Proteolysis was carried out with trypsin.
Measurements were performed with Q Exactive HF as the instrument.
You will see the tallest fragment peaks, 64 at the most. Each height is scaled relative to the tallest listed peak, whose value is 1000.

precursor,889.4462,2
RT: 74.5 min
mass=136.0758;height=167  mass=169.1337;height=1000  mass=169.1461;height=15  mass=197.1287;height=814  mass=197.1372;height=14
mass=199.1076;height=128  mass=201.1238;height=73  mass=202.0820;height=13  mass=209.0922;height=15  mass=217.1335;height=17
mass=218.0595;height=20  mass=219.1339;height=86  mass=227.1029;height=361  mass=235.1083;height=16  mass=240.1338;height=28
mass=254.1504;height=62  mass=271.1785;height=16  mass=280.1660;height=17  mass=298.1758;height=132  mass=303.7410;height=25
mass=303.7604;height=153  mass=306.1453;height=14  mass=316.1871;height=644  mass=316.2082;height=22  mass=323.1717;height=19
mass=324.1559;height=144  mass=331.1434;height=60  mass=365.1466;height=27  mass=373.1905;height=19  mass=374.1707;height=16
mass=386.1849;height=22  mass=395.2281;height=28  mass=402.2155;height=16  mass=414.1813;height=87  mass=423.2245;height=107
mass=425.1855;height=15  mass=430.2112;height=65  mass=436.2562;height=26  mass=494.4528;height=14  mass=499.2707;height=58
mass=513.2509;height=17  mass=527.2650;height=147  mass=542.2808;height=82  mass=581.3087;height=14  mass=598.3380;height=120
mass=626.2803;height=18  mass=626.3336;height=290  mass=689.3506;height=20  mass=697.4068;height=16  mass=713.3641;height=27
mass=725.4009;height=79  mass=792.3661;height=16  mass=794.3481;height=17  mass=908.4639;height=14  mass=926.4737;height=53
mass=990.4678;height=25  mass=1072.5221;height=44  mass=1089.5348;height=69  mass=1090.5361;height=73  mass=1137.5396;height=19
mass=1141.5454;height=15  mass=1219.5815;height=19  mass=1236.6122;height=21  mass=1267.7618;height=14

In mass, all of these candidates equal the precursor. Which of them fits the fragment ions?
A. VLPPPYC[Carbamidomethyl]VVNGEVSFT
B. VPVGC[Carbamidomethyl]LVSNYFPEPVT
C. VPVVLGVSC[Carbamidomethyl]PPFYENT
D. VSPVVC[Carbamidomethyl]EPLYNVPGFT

Answer B: VPVGC[Carbamidomethyl]LVSNYFPEPVT.

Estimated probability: 0.99
What each peak is:
Imm-Y 136.08
a2 169.13
b2 197.13
internal PE-CO 199.11
y2-H2O 201.12
internal SN 202.08
internal PE-H2O 209.09
internal GC[Carbamidomethyl] 218.06
y2 219.13
internal PE 227.10
internal PVG 254.15
y3-H2O 298.18
internal PEP-H2O 306.15
y3 316.19
internal PEP 324.16
internal GC[Carbamidomethyl]L 331.14
internal SNY 365.15
internal C[Carbamidomethyl]LV 373.19
internal FPE 374.17
internal PVGC[Carbamidomethyl] 414.18
internal PEPV 423.22
internal NYF 425.19
internal VGC[Carbamidomethyl]L 430.21
b5 513.25
internal PVGC[Carbamidomethyl]L 527.27
y5 542.28
a6 598.34
b6 626.33
y6 689.35
a7 697.41
b7 725.40
b9-H2O 908.46
b9 926.47
b10-NH3 1072.52
b10 1089.53
b10 M+1 1090.54
b11-NH3 1219.58
b11 1236.61